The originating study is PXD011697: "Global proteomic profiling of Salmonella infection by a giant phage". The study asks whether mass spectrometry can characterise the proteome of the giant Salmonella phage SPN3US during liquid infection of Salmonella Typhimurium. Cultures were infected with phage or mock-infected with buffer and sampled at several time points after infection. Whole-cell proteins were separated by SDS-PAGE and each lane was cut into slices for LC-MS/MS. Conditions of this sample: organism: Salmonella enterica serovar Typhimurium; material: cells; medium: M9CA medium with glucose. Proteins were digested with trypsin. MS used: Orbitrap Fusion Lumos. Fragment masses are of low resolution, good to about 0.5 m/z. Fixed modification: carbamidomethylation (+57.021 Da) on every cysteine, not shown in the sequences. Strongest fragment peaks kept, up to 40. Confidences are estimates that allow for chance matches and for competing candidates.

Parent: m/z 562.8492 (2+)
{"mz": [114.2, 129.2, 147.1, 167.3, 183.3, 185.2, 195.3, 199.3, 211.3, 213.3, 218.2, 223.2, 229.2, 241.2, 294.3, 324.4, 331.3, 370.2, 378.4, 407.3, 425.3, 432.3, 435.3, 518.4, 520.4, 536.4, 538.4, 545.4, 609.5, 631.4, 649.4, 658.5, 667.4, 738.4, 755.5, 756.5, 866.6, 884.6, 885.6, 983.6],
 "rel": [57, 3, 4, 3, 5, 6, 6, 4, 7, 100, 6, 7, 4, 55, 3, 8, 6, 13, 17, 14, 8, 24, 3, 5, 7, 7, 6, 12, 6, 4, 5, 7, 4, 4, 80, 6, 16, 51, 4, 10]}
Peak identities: 213.3 a2, 755.5 y7, 114.2 a1, 241.2 b2, 884.6 y8, 432.3 y4, 378.4 y7++, 866.6 y8-H2O, 370.2 b3, 545.4 y5, 983.6 y9, 658.5 y6, 223.2 b2-H2O, 331.3 y3, 756.5 y7 isotope, 218.2 y2, 147.1 y1, 885.6 y8 isotope, 738.4 y7-NH3, 129.2 y1-H2O
Assignment: [Acetyl]-VVEPLITLAK - moderate